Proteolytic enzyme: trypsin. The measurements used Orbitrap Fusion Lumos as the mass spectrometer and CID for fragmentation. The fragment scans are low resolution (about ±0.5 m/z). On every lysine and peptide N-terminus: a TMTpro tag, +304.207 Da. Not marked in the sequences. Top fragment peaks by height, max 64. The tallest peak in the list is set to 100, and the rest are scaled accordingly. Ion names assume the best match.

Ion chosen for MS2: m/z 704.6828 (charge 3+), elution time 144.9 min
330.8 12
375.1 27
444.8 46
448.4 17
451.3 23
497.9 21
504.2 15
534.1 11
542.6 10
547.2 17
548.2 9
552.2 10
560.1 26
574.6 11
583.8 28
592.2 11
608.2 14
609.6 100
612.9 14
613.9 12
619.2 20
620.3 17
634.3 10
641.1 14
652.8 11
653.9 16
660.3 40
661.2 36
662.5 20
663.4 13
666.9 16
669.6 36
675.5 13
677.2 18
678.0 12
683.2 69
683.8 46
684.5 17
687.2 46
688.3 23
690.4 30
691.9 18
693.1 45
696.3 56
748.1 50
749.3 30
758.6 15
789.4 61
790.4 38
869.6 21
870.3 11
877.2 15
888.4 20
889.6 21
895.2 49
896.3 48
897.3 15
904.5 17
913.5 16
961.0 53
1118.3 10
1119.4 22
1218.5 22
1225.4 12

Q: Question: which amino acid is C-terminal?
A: Arginine [R].

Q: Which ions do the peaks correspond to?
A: y3 +SLR (375.1); y4 +E (504.2); y5 +D (619.2); y6 +E (748.1); y7 +M(+15.99) (895.2); y8++ +V (497.9); y10++ +DD (612.9); b2 +EL (547.2); b3 +I (660.3); b4 +E (789.4); b5 +V (888.4); b7++ +DD (560.1); b8++ +V (609.6); b9++ +M(+15.99) (683.2); y6 isotope (749.3); b4 isotope (790.4)

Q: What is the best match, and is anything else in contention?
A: {"ELIEVDDVM(+15.99)EDESLR": "99%"}

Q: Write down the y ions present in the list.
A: y3, y4, y5, y6, y7, y8 and y10.

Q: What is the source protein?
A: GPN-loop GTPase 3 (Gpn3, Q9D3W4), residues 56 to 70.

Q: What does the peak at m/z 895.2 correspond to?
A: m/z 895.2, ion y7, the last 7 residues (MEDESLR), charge 1+.

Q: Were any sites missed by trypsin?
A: Missed sites: 0.